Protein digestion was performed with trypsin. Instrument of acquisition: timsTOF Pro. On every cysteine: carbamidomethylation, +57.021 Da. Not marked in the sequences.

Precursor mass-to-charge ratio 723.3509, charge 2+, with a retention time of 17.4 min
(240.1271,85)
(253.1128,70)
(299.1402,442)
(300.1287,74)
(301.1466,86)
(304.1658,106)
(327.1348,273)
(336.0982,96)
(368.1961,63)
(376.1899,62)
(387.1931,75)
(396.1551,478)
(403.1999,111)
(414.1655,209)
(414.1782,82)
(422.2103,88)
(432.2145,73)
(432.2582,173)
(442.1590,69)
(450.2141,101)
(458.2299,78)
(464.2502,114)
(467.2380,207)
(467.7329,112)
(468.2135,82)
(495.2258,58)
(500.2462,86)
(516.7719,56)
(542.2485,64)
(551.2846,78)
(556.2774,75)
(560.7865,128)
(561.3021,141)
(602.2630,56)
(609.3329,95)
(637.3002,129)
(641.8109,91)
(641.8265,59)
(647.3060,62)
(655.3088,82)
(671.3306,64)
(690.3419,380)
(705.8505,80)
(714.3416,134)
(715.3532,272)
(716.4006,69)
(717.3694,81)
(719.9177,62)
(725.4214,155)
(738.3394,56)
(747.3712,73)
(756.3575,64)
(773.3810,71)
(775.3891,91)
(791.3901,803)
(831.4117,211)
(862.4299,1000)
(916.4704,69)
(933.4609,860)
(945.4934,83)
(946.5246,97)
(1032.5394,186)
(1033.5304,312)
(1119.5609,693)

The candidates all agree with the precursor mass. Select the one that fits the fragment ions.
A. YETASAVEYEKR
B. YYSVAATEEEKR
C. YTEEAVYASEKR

It's B: YYSVAATEEEKR.

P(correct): 0.99
Explained peaks: 432.2582 -> y3; 561.3021 -> y4; 690.3419 -> y5; 791.3901 -> y6; 862.4299 -> y7; 933.4609 -> y8; 467.2380 -> y8²⁺; 1032.5394 -> y9; 516.7719 -> y9²⁺; 1119.5609 -> y10; 641.8109 -> y11²⁺; 327.1348 -> b2; 414.1655 -> b3; 655.3088 -> b6; 756.3575 -> b7; 773.3810 -> y6-H2O; 387.1931 -> y6-H2O²⁺; 458.2299 -> y8-H2O²⁺; 551.2846 -> y10-H2O²⁺; 396.1551 -> b3-H2O; 495.2258 -> b4-H2O; 637.3002 -> b6-H2O; 738.3394 -> b7-H2O; 299.1402 -> a2; 714.3416 -> parent-H2O²⁺